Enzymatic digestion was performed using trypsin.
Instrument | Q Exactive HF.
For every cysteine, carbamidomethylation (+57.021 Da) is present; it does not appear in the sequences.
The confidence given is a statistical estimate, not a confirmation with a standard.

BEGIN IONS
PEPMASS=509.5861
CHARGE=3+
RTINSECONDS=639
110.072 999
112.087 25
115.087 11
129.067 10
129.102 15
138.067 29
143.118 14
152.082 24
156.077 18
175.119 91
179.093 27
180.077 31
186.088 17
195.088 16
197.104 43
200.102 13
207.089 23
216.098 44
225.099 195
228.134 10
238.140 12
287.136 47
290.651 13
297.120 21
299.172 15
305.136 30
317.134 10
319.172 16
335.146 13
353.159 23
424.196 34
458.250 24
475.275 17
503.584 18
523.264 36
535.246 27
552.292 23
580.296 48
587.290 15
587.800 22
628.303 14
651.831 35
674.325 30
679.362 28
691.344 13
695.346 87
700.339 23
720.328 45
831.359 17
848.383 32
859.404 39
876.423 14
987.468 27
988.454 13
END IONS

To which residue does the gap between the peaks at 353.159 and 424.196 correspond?
A gap of 71.037 fits alanine (A), residue mass 71.037.

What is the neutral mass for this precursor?
The value is 1525.736 Da, the product of (m/z − 1.00728) and 3.

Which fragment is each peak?
* 175.119 = y1+
* 475.275 = y4+
* 238.140 = y4++
* 691.344 = y6+
* 876.423 = y8+
* 587.800 = y11++
* 651.831 = y12++
* 695.346 = y13++
* 225.099 = b2+
* 353.159 = b3+
* 424.196 = b4+
* 523.264 = b5+
* 458.250 = y4-NH3+
* 587.290 = y5-NH3+
* 674.325 = y6-NH3+
* 859.404 = y8-NH3+
* 987.468 = y9-NH3+
* 207.089 = b2-H2O+
* 335.146 = b3-H2O+
* 197.104 = a2+
* 503.584 = parent-H2O+++
* 186.088 = int. QG
* 200.102 = int. QA
* 216.098 = int. SQ
* 228.134 = int. VQ
* 287.136 = int. SQA
* 299.172 = int. QAV
* 110.072 = imm. H
* 112.087 = imm. R-NH3

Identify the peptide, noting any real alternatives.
{"HSQAVQGQSEGSRR": 0.99}

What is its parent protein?
Filaggrin (FLG, P20930), residues 2870 to 2883.

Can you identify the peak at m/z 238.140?
m/z 238.140 is labelled y4++, which refers to the last 4 residues (GSRR), charge 2+.

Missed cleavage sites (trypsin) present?
1 (after R13).